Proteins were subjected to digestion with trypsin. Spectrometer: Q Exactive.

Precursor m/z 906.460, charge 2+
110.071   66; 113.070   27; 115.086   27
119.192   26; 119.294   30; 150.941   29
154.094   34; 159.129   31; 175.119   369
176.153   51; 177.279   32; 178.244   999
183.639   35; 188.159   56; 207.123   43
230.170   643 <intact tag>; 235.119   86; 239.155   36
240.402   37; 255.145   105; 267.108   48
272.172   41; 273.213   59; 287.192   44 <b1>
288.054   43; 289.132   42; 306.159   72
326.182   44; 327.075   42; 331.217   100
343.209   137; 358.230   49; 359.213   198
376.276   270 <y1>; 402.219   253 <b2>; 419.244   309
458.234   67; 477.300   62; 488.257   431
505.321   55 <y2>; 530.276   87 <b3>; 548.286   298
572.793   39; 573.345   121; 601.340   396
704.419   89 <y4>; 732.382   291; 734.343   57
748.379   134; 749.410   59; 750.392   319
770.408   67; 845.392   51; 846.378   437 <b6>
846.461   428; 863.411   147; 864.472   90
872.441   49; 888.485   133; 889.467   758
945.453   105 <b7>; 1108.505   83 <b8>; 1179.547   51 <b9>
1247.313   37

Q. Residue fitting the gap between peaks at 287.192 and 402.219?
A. The gap comes to 115.027. The residue that fits is aspartate (D), residue mass 115.027.

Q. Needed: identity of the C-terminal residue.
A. Lysine (K)

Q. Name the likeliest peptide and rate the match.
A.
  (tmt)-GDQNSDVYAQEK(tmt) 99%